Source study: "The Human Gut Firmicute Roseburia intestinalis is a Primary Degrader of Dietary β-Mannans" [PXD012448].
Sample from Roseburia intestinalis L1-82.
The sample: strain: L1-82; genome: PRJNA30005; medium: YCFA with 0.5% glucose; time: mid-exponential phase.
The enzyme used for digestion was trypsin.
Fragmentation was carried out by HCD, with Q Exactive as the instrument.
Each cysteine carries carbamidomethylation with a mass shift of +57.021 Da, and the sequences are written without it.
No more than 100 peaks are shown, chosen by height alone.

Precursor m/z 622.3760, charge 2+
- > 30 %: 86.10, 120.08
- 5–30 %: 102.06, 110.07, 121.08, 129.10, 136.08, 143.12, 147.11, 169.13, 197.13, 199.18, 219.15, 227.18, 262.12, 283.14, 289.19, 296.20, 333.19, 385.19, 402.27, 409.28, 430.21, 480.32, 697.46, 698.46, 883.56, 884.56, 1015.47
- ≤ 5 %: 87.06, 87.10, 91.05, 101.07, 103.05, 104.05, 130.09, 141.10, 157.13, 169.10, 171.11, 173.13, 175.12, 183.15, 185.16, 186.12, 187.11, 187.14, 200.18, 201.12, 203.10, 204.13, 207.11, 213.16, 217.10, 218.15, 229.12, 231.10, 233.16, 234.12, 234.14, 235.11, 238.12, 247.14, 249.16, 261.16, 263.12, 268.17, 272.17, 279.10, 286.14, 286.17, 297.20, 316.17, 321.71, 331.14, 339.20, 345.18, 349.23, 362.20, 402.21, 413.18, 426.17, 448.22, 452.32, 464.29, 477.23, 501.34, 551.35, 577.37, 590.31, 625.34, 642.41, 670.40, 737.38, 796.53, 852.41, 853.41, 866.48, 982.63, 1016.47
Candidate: GGFVSVPVVLAAK, 0.99
Modifications: none; Elemental formula: C59H98N14O15; Intensity explained: 65%; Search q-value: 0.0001; Source protein: UDP-N-acetylglucosamine--N-acetylmuramyl-(pentapeptide) pyrophosphoryl-undecaprenol N-acetylglucosamine transferase (murG, C7G5S0); Residues: 107-119; Order taken from the database: G1-F3, P7-V8
Interpreted peaks: imm F (120.08); imm L/I (86.10); y7 (697.46); b3 (262.12); y9 (883.56); y1-H2O (129.10); internal VP (197.13); internal VPV (296.20); internal VP-CO (169.13); y7 isotope (698.46); imm F isotope (121.08); y1 (147.11); b5-H2O (430.21); y9 isotope (884.56); internal FV-CO (219.15); y3 (289.19); y4 (402.27); internal PVVL (409.28); internal PVVLA (480.32); internal VS (187.11); y1-NH3 (130.09); y2-NH3 (201.12); imm L/I isotope (87.10); y8 (796.53); y5 (501.34); internal PVVLAA (551.35); b3 isotope (263.12); y10 (982.63); internal VS-H2O (169.10); a2 (87.06); internal VL-CO (185.16); y2 (218.15); internal VL (213.16); b5 (448.22); internal FV (247.14); a3 (234.12); y7 2+ (349.23); internal VPV isotope (297.20)
Another precursor seems to contribute: ILYDFLDQSK (2+, m/z 621.33): b2 (227.18); y2 (234.14); y3 (362.20); y4 (477.23); y5 (590.31); y6 (737.38); y7 (852.41); y8 (1015.47)